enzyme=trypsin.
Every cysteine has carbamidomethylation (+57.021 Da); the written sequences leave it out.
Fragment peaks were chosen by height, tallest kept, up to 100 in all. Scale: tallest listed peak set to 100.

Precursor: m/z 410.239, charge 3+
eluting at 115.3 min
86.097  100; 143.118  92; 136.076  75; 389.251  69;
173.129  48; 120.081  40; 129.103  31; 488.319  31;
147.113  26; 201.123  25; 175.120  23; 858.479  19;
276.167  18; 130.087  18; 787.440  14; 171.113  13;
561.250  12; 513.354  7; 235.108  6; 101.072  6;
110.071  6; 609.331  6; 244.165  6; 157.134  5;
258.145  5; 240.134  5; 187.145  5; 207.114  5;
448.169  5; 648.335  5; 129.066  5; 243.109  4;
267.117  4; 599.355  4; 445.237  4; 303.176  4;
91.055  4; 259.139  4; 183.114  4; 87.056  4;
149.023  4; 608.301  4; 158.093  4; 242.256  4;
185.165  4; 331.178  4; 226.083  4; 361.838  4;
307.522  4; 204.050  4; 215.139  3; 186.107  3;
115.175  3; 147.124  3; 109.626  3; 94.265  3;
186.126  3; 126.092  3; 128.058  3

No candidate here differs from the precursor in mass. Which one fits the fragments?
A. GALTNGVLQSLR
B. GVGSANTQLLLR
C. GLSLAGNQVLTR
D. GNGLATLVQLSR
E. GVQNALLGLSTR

Choice C, GLSLAGNQVLTR. b and y ion matches: 2 for A, 1 for B, 8 for C, 1 for D and 2 for E.

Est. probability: 99%
Peak annotations: 86.097 [L/I immonium] | 87.056 [N immonium] | 101.072 [Q immonium] | 129.066 [internal-AG] | 143.118 [a2] | 158.093 [y1-NH3] | 171.113 [b2] | 173.129 [internal-LS-CO] | 175.120 [y1] | 183.114 [internal-LS-H2O] | 186.126 [y3-H2O^2+] | 187.145 [internal-LT-CO] | 201.123 [internal-LS] | 215.139 [internal-LT] | 240.134 [b3-H2O] | 243.109 [internal-NQ] | 258.145 [b3] | 259.139 [y2-NH3] | 276.167 [y2] | 389.251 [y3] | 488.319 [y4] | 599.355 [y5-NH3] | 787.440 [y7] | 858.479 [y8]